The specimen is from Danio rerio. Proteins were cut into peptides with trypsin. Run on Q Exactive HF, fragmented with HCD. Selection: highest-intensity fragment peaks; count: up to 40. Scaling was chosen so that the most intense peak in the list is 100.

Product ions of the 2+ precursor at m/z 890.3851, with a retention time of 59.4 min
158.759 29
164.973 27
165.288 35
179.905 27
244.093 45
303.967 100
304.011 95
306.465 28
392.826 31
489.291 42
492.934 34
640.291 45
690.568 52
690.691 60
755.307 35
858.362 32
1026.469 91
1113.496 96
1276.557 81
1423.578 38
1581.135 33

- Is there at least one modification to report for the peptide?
  The answer is yes: oxidation on M5 and trioxidation on C12.

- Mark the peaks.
    244.093 b3
  489.291 y3
  640.291 y4
  755.307 y5
  1026.469 y8
  1113.496 y9
  1276.557 y10
  1423.578 y11

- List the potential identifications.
  GADIM[Oxidation]YSGTIDC[Trioxidation]WRK, probability 0.85